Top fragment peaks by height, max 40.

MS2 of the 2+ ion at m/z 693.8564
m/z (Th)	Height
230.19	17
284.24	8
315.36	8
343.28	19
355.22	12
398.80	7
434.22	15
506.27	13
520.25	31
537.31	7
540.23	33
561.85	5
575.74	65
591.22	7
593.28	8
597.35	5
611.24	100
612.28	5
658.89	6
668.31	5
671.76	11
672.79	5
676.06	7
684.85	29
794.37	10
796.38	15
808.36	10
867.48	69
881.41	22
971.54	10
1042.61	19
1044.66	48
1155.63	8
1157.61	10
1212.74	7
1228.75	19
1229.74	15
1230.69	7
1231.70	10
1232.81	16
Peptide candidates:
1. [+229.1629]-VAHMGAAPDAAF | 99%
Monoisotopic mass: 1385.6965 Da; Precursor error: +1.3 ppm; Matched intensity: 53%; Bonds covered: 7 of 11; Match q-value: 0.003; Source protein: Aminoacyl-histidine dipeptidase (PAPYR_5756, A0ABQ8UM35); Organism: Paratrimastix pyriformis; Termini: one end was not made by the enzyme
Identified fragments: [(611.24, "b11 2+"), (867.48, "b7"), (575.74, "b10 2+"), (540.23, "b9 2+"), (520.25, "y5"), (684.85, "precursor-H2O 2+"), (434.22, "b7 2+"), (796.38, "b6"), (398.80, "b6 2+"), (537.31, "b3"), (591.22, "y6"), (668.31, "b4")]

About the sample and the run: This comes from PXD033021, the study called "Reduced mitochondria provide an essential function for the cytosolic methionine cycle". Derived from Paratrimastix pyriformis. Sample details: material: cells; tmt channels: differential centrifugation subcellular fractions (LOPIT). The digestion used trypsin. For these measurements the instrument was Orbitrap Fusion and fragmentation was done by CID. Fragments were measured at unit resolution, so match them within 0.5 m/z.